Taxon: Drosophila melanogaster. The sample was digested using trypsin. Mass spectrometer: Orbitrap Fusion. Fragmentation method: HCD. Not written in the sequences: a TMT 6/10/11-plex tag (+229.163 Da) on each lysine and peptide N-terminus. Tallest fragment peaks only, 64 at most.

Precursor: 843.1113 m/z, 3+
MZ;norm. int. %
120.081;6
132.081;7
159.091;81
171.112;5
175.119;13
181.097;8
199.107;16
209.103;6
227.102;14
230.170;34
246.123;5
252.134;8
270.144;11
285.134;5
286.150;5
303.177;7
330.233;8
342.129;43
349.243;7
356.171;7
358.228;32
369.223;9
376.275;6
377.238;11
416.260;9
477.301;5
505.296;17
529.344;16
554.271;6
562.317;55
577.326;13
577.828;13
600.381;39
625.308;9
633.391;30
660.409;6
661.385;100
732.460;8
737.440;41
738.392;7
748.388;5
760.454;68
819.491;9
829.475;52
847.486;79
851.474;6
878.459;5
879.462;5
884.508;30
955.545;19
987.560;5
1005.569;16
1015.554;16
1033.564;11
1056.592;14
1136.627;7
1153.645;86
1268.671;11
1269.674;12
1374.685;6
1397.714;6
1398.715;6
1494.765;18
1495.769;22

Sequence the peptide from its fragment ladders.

For precursor m/z 843.1113 and charge 3+: neutral mass 2526.312 Da.

y series | from C-terminus | start H2O + H+ (19.018):
y1 175.119: +156.101 = R
y2 303.177: +128.058 = Q
y3 416.260: +113.083 = L/I
y4 529.344: +113.084 = L/I
y5 600.381: +71.037 = A
y6 737.440: +137.059 = H
y7 884.508: +147.068 = F
y8 955.545: +71.037 = A
y9 1056.592: +101.047 = T
y10 1153.645: +97.053 = P
y11 1268.671: +115.026 = D
y12 1397.714: +129.043 = E
y13 1494.765: +97.051 = P
Difference between MH+ and the last y ion: 1032.55 = a gap that this step does not resolve

b fragments, read from the N-terminus, starting with one proton (1.007):
b1 358.228: +357.221 = Q with the terminal +229.16
b2 505.296: +147.068 = F
b3 562.317: +57.021 = G
b4 661.385: +99.068 = V
b5 760.454: +99.069 = V
b6 847.486: +87.032 = S
b7 1033.564: +186.078 = W
b? 1374.685: +341.121 = a gap that this step does not resolve

The matched peptide reads QFGVVSWPEDPTAFHALIQR and has a calculated mass of 2526.322 Da. Caveat: nothing in these steps tells L from I.

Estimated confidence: very strong
Explained peaks:
120.081	immonium F
159.091	immonium W
171.112	int PT-CO
175.119	y1
181.097	int PT-H2O
199.107	int PT
209.103	int HA
227.102	int PE
230.170	intact tag
252.134	int PTA-H2O
270.144	int PTA
285.134	int FH
286.150	y2-NH3
303.177	y2
330.233	a1
342.129	int PED
356.171	int AFH
358.228	b1
369.223	y6^2
416.260	y3
477.301	a2
505.296	b2
529.344	y4
554.271	int PTAFH
562.317	b3
577.326	y10^2
577.828	y10^2+i
600.381	y5
625.308	int PTAFHA
633.391	a4
661.385	b4
732.460	a5
737.440	y6
760.454	b5
819.491	a6
829.475	b6-H2O
847.486	b6
884.508	y7
955.545	y8
1005.569	a7
1015.554	b7-H2O
1033.564	b7
1056.592	y9
1136.627	y10-NH3
1153.645	y10
1268.671	y11
1269.674	y11+i
1374.685	b10
1397.714	y12
1398.715	y12+i
1494.765	y13
1495.769	y13+i